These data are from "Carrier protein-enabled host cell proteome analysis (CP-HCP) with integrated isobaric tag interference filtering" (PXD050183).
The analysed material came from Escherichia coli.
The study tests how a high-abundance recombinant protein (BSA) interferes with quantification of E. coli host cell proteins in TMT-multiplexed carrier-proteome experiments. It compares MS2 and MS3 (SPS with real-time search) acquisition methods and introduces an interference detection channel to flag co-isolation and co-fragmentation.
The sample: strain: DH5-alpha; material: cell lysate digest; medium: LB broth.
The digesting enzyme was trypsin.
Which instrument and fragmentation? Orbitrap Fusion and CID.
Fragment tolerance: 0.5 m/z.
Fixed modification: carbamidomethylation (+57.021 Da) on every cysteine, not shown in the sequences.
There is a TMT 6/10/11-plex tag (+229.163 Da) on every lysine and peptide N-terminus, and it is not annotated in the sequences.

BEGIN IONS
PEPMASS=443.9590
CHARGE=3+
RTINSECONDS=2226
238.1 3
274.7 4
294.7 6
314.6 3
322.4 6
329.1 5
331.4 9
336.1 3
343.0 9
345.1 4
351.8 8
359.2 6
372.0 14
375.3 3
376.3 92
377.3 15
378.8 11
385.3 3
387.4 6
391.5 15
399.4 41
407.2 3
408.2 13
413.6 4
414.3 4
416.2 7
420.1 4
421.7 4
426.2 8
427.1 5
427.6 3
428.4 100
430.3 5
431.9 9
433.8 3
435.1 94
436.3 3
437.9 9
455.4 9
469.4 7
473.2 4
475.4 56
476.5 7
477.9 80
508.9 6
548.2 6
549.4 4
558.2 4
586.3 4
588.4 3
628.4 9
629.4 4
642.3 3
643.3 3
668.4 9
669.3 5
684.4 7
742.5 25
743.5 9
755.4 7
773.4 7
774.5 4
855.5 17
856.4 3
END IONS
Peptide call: SVGATPIVK
ID confidence: 0.98
Modifications: only the fixed ones
Elemental formula: C55[13C]8H110N12[15N]2O16
Calculated mass: 1328.8433 Da
Cleavages seen: 5 of 8
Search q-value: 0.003
Organism: Escherichia coli
Precursor neutral mass: 1328.855 Da
Residues whose order the peaks leave open: S1-V2, A4-P6
Annotation: y1 +K 376.3, y2 +V 475.4, y3 +I 588.4, b2 +SV 416.2, b3 +G 473.2, b6 +ATP 742.5, b6++ 372.0, b7 +I 855.5, b7++ 428.4, b8++ +V 477.9, b3-H2O 455.4, y1 isotope 377.3, y2 isotope 476.5, b6 isotope 743.5, b7 isotope 856.4